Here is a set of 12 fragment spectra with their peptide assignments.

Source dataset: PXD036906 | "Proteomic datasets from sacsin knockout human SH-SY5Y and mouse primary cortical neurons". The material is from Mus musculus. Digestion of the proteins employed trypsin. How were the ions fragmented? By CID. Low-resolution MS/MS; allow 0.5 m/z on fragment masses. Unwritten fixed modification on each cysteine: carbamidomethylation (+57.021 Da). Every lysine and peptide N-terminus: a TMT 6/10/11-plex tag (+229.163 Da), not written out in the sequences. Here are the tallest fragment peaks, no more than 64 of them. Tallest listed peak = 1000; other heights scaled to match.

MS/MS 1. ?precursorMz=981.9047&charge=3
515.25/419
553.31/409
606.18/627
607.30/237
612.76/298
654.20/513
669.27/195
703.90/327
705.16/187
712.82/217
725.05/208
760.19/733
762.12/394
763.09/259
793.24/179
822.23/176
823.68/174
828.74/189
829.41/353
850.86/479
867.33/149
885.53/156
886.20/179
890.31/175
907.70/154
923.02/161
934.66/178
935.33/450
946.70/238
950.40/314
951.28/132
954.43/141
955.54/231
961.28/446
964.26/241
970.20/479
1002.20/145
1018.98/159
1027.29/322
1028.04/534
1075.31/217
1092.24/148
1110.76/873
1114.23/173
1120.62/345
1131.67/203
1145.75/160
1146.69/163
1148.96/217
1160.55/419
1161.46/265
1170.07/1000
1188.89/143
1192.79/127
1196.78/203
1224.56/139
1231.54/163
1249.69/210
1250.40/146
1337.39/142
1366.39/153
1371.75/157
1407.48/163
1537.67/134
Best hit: LGLPVLQPLPLSAGALVNAQGVCLGTR
Confidence in the match: 90%
Other contenders: none close
Formula: C129[13C]4H228N35[15N]O36S | Monoisotopic mass: 2942.6942 Da | Error: -0.7 ppm | Taxon: Mus musculus | Order not fixed by the main ion series: L1-Q7, P8-L9, P10-G14, L24-R27
Fragment annotation:
- 606.18: y(5)+
- 607.30: y(5)+ isotope
- 705.16: y(6)+
- 762.12: y(7)+
- 793.24: b(14)++
- 829.41: b(15)++
- 885.53: b(16)++
- 890.31: y(8)+
- 935.33: b(17)++
- 950.40: b(7)+
- 951.28: b(7)+ isotope
- 961.28: y(9)+
- 1028.04: b(19)++
- 1075.31: y(10)+
- 1120.62: b(21)++
- 1160.55: b(9)+
- 1161.46: b(9)+ isotope
- 1170.07: b(22)++
- 1249.69: b(23)++

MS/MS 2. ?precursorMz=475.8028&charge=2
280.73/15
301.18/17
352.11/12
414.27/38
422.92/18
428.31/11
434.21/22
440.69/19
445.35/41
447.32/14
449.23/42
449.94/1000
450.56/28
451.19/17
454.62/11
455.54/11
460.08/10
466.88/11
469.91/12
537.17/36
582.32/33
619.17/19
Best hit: AIPAPPR
Confidence in the match: 90%
Other contenders: none close
Formula: C41[13C]4H76N11[15N]O10 | Monoisotopic mass: 949.5912 Da | Error: -0.2 ppm | Order not fixed by the main ion series: A1-I2, P3-A4, P5-R7
Fragment annotation:
- 414.27: b(2)+
- 537.17: y(5)+
- 582.32: b(4)+

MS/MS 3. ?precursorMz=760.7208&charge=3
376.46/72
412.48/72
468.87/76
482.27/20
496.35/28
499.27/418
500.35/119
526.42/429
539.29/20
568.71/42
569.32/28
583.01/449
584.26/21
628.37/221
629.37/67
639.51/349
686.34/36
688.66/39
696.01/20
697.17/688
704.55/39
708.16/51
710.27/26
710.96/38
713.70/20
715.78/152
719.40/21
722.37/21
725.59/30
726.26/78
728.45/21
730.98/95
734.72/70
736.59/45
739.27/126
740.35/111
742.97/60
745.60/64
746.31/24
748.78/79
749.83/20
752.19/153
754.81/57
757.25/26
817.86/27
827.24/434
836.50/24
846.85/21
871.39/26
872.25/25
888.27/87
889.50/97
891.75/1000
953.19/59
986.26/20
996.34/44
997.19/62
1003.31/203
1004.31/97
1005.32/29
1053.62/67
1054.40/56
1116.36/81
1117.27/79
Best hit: EHQQALDILDMEEPINR
Confidence in the match: 99%
Other contenders: none close
Formula: C94[13C]4H159N26[15N]O33S | Monoisotopic mass: 2279.1419 Da | Error: -0.6 ppm | Taxon: Mus musculus | Order not fixed by the main ion series: E1-Q4, A5-D7, P14-I15, N16-R17
Fragment annotation:
- 499.27: y(4)+
- 500.35: y(4)+ isotope
- 526.42: b(7)++
- 583.01: b(8)++
- 628.37: y(5)+
- 629.37: y(5)+ isotope
- 639.51: b(9)++
- 697.17: b(10)++
- 739.27: y(6)-H2O+
- 752.19: b(4)+
- 757.25: y(6)+
- 827.24: b(12)++
- 888.27: y(7)+
- 891.75: b(13)++
- 996.34: b(15)++
- 1003.31: y(8)+
- 1004.31: y(8)+ isotope
- 1116.36: y(9)+

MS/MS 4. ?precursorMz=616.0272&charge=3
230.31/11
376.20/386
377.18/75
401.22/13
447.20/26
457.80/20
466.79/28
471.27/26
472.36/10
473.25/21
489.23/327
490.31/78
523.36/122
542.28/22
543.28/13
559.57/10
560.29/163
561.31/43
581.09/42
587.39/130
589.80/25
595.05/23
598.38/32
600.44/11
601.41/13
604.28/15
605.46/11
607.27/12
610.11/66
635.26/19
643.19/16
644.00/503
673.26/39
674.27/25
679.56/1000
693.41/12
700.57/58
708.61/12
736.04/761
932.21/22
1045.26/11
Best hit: TQDGETALQLAIK
Confidence in the match: 99%
Other contenders: none close
Formula: C75[13C]8H142N18[15N]2O26 | Monoisotopic mass: 1845.0613 Da | Error: -0.8 ppm | Taxon: Mus musculus | Order not fixed by the main ion series: T1-A7
Fragment annotation:
- 376.20: y(1)+
- 377.18: y(1)+ isotope
- 466.79: b(7)++
- 471.27: y(2)-H2O+
- 472.36: y(2)-H2O+ isotope
- 489.23: y(2)+
- 490.31: y(2)+ isotope
- 523.36: b(8)++
- 542.28: y(3)-H2O+
- 560.29: y(3)+
- 561.31: y(3)+ isotope
- 587.39: b(9)++
- 610.11: precursor-H2O+++
- 644.00: b(10)++
- 673.26: y(4)+
- 679.56: b(11)++
- 736.04: b(12)++
- 932.21: b(7)+

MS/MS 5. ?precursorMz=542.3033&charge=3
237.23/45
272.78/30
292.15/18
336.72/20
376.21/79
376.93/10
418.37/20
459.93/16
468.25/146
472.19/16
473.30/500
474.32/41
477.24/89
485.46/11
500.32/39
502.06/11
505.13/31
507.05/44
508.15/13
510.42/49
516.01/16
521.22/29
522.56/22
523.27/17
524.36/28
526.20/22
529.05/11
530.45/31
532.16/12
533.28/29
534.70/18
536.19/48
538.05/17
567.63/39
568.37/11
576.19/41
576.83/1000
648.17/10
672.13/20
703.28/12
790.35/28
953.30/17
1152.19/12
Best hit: SSTPTSYQAPK
Confidence in the match: 99%
Other contenders: none close
Formula: C66[13C]8H119N15[15N]2O23 | Monoisotopic mass: 1623.8874 Da | Error: +0.4 ppm | Taxon: Mus musculus | Order not fixed by the main ion series: S1-T3, P4-T5, Y7-Q8, P10-K11
Fragment annotation:
- 237.23: y(2)++
- 272.78: y(3)++
- 468.25: b(7)-H2O++
- 473.30: y(2)+
- 474.32: y(2)+ isotope
- 477.24: a(3)+ or b(7)++
- 505.13: b(3)+
- 576.83: b(9)++
- 703.28: b(5)+
- 790.35: b(6)+

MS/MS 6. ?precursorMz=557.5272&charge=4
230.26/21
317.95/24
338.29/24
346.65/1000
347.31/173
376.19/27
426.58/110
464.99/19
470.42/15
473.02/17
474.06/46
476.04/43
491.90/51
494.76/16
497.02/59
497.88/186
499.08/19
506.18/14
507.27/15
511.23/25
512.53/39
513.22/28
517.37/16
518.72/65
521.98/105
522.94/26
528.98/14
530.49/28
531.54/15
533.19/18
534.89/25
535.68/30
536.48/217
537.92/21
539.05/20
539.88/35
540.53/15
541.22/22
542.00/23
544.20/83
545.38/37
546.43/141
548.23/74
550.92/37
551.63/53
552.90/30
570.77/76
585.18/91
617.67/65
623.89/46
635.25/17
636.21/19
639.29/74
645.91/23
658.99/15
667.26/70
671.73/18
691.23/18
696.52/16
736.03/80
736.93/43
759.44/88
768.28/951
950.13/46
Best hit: EDFDVDHFVSDCRK
Confidence in the match: 99%
Other contenders: none close
Formula: C91[13C]8H149N23[15N]2O31S | Monoisotopic mass: 2226.0781 Da | Error: +0.7 ppm | Taxon: Mus musculus | Order not fixed by the main ion series: E1-D2, V5-D6, F8-V9, S10-D11, C12-R13
Fragment annotation:
- 346.65: y(3)++
- 376.19: y(1)+
- 426.58: y(8)+++
- 474.06: b(2)+
- 497.88: y(10)+++
- 536.48: y(11)+++
- 544.20: b(7)++
- 570.77: y(7)++
- 585.18: y(12)+++
- 639.29: y(8)++
- 667.26: b(9)++
- 736.03: b(4)+
- 736.93: b(4)+ isotope
- 759.44: b(11)-H2O++
- 768.28: b(11)++
- 950.13: b(6)+

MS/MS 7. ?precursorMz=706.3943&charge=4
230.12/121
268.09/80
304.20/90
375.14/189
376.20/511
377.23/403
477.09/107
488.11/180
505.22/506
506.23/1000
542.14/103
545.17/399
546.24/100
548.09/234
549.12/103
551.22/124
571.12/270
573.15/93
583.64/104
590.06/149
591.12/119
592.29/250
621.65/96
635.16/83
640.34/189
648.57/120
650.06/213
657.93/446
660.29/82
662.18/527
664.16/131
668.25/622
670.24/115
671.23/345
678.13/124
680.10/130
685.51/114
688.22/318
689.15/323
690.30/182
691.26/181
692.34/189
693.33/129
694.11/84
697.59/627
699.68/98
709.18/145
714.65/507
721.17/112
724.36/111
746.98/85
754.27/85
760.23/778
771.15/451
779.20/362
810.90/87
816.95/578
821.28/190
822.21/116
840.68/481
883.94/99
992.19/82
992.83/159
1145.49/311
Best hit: VPSPHLNQLVILTSGDTLYGLAER
Confidence in the match: 90%
Other contenders: none close
Formula: C124[13C]4H209N32[15N]O38 | Monoisotopic mass: 2821.5541 Da | Error: -2.1 ppm | Taxon: Mus musculus | Order not fixed by the main ion series: V1-V10, T13-Y19, G20-L21, E23-R24
Fragment annotation:
- 304.20: y(2)+
- 375.14: y(3)+
- 488.11: y(4)+ or b(7)++
- 545.17: y(5)+
- 546.24: y(5)+ isotope
- 592.29: b(4)-H2O+
- 657.93: b(10)++
- 714.65: b(11)++
- 771.15: b(12)++
- 821.28: y(7)+ or b(13)++

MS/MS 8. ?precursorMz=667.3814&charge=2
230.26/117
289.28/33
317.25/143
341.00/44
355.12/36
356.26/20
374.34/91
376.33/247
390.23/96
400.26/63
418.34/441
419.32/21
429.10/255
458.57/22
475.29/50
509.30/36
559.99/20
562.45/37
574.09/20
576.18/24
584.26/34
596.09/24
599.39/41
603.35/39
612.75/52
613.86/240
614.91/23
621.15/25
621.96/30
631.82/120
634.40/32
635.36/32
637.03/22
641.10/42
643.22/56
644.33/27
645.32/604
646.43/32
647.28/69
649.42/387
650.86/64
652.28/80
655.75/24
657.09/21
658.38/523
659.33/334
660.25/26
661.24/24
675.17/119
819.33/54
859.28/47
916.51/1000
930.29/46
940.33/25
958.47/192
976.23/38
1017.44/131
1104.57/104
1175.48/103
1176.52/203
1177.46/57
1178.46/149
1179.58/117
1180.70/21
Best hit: STPCPSVK
Confidence in the match: 99%
Other contenders: none close
Formula: C52[13C]8H102N12[15N]2O17S | Monoisotopic mass: 1332.7477 Da | Error: +0.4 ppm | Taxon: Mus musculus | Order not fixed by the main ion series: none
Fragment annotation:
- 289.28: a(1)+
- 317.25: b(1)+
- 376.33: y(1)+
- 390.23: a(2)+
- 400.26: b(2)-H2O+
- 418.34: b(2)+
- 419.32: b(2)+ isotope
- 475.29: y(2)+
- 509.30: y(7)++
- 562.45: y(3)+
- 658.38: precursor-H2O++
- 675.17: b(4)+
- 819.33: y(5)+
- 859.28: b(6)+
- 916.51: y(6)+
- 940.33: b(7)-H2O+
- 958.47: b(7)+
- 1017.44: y(7)+

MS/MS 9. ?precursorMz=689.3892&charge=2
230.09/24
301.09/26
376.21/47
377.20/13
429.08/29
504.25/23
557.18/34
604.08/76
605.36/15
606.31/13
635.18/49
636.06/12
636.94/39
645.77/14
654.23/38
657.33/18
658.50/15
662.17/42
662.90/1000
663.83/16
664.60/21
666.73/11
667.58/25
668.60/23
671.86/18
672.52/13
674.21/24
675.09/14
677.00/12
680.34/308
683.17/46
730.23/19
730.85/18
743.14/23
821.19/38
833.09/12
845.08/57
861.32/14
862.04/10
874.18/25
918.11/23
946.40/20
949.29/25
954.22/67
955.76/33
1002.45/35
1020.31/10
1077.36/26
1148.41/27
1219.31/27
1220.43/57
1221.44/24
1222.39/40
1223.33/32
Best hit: AQQWMQK
Confidence in the match: 99%
Other contenders: none close
Formula: C56[13C]8H102N14[15N]2O15S | Monoisotopic mass: 1376.7640 Da | Error: -0.1 ppm | Taxon: Mus musculus | Order not fixed by the main ion series: none
Fragment annotation:
- 301.09: b(1)+
- 376.21: y(1)+
- 377.20: y(1)+ isotope
- 429.08: b(2)+
- 504.25: y(2)+
- 557.18: b(3)+
- 635.18: y(3)+
- 636.06: y(3)+ isotope
- 680.34: precursor-H2O++
- 743.14: b(4)+
- 821.19: y(4)+
- 874.18: b(5)+
- 949.29: y(5)+
- 1002.45: b(6)+
- 1077.36: y(6)+

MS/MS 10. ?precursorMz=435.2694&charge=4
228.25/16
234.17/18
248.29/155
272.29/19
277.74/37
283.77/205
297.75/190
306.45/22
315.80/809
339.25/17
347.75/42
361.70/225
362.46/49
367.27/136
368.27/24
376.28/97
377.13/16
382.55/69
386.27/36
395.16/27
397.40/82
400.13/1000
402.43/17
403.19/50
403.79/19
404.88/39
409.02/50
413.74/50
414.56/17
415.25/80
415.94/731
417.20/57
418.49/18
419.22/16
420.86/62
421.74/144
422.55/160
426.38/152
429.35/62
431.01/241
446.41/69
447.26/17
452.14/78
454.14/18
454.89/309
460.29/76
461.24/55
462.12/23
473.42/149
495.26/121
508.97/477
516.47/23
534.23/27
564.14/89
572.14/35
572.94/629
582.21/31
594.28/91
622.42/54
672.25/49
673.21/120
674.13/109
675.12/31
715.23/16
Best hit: HQVQADPKK
Confidence in the match: 99%
Other contenders: none close
Formula: C69[13C]12H135N18[15N]3O20 | Monoisotopic mass: 1737.0506 Da | Error: -1.2 ppm | Taxon: Mus musculus | Order not fixed by the main ion series: P7-K8
Fragment annotation:
- 248.29: b(2)++
- 297.75: b(3)++
- 361.70: b(4)++
- 367.27: b(1)+
- 368.27: b(1)+ isotope
- 376.28: y(1)+
- 377.13: y(1)+ isotope
- 397.40: b(5)++
- 431.01: precursor-H2O++++
- 454.89: b(6)++
- 473.42: y(4)++
- 495.26: b(2)+
- 508.97: y(5)++
- 572.94: y(6)++
- 594.28: b(3)+
- 622.42: y(7)++

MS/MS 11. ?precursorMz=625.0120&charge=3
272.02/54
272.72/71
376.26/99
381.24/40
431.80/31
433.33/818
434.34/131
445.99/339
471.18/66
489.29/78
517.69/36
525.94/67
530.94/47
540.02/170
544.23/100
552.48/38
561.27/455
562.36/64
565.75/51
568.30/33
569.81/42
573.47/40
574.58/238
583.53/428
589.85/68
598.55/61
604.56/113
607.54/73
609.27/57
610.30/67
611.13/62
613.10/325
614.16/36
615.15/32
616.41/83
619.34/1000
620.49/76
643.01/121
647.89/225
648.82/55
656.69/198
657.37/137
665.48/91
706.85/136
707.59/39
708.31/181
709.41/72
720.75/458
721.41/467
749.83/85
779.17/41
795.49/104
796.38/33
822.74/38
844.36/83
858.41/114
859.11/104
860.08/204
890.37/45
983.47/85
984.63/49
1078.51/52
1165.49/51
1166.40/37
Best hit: REVFESTSFQGK
Confidence in the match: 99%
Other contenders: none close
Formula: C78[13C]8H135N19[15N]2O25 | Monoisotopic mass: 1872.0147 Da | Error: -0.3 ppm | Taxon: Mus musculus | Order not fixed by the main ion series: R1-F4
Fragment annotation:
- 376.26: y(1)+
- 381.24: b(4)++
- 433.33: y(2)+
- 434.34: y(2)+ isotope
- 445.99: b(5)++
- 489.29: b(6)++
- 540.02: b(7)++
- 544.23: y(3)-NH3+
- 561.27: y(3)+
- 562.36: y(3)+ isotope
- 574.58: b(8)-H2O++
- 583.53: b(8)++
- 619.34: precursor-H2O+++
- 647.89: b(9)-H2O++
- 656.69: b(9)++
- 708.31: y(4)+
- 709.41: y(4)+ isotope
- 720.75: b(10)++
- 749.83: b(11)++
- 795.49: y(5)+
- 796.38: y(5)+ isotope
- 890.37: b(5)+
- 983.47: y(7)+
- 984.63: y(7)+ isotope
- 1078.51: b(7)+
- 1165.49: b(8)+
- 1166.40: b(8)+ isotope

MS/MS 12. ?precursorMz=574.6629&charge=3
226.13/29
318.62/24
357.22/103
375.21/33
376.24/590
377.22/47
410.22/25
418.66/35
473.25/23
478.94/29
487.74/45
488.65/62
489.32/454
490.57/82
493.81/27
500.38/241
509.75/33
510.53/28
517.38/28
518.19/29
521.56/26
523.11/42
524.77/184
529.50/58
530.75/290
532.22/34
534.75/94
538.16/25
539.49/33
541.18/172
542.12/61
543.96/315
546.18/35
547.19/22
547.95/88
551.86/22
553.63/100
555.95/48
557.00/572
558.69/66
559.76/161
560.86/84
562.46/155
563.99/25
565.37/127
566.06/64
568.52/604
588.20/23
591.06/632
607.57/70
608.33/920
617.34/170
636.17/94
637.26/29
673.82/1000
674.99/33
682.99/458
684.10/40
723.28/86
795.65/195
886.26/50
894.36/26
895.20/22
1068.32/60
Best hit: VPDTDEISFLK
Confidence in the match: 99%
Other contenders: none close
Formula: C73[13C]8H130N14[15N]2O24 | Monoisotopic mass: 1720.9653 Da | Error: +0.9 ppm | Taxon: Mus musculus | Order not fixed by the main ion series: V1-D3, T4-E6
Fragment annotation:
- 376.24: y(1)+
- 377.22: y(1)+ isotope
- 418.66: y(5)++
- 489.32: y(2)+
- 500.38: b(7)++
- 523.11: b(3)-H2O+
- 534.75: b(8)-H2O++
- 541.18: b(3)+
- 542.12: b(3)+ isotope
- 543.96: b(8)++
- 568.52: precursor-H2O+++
- 591.06: y(8)++
- 608.33: b(9)-H2O++
- 617.34: b(9)++
- 636.17: y(3)+
- 637.26: y(3)+ isotope
- 673.82: b(10)++
- 723.28: y(4)+
- 886.26: b(6)+